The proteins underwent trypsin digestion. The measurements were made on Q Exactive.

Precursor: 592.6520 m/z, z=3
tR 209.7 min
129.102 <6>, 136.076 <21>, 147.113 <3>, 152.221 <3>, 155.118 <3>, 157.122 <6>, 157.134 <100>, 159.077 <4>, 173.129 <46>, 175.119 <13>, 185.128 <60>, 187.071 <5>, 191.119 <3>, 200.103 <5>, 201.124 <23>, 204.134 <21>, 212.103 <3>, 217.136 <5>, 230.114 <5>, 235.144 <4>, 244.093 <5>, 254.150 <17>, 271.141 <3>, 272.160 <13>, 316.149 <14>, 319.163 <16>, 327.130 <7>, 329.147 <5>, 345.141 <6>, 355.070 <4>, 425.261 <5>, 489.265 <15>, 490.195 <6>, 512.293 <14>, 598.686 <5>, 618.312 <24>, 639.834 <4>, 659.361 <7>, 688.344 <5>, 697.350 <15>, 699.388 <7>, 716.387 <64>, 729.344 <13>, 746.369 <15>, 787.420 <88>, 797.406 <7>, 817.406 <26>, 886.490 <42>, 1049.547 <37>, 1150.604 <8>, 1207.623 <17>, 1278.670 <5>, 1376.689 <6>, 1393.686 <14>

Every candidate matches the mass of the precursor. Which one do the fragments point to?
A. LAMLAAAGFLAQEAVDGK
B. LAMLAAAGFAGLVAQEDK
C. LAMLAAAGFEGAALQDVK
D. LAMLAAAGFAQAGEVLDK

A. b and y ions that find a matching peak: 9 for A, 3 for B, 4 for C and 3 for D.

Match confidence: 0.99
Peak identities: y1 147.113, y2 204.134, y3 319.163, y5 489.265, y6 618.312, y7 746.369, y8 817.406, b2 185.128, b8 699.388, y1-H2O 129.102, y7-NH3 729.344, a2 157.134, int AQ 200.103, int AAAG 271.141, int AQE 329.147